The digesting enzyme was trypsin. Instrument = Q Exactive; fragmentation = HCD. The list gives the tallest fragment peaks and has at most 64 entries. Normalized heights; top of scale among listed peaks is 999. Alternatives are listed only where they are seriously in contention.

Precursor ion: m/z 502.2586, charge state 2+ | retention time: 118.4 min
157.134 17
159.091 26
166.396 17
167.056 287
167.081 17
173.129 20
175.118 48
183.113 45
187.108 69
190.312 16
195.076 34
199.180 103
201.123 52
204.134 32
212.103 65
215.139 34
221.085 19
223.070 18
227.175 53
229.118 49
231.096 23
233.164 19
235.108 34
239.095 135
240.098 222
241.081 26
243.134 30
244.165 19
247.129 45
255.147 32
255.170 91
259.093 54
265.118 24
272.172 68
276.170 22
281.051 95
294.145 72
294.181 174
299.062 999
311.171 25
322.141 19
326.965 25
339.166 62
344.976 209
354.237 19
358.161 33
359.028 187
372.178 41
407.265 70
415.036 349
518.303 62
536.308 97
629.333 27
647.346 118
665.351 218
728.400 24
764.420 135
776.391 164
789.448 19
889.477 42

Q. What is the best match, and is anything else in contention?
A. [Gln->pyro-Glu]-QQVEELFK, 99%

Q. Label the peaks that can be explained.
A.
240.098,b2
665.351,y5
294.181,y2
764.420,y6
536.308,y4
407.265,y3
212.103,a2
339.166,b3
372.178,int. EEL
358.161,int. VEE
311.171,a3
276.170,y2-H2O
322.141,b3-NH3
223.070,b2-NH3

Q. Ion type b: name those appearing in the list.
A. b2 and b3.

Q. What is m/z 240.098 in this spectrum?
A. The annotation at m/z 240.098 is b2, which stands for the first 2 residues (QQ), charge 1+.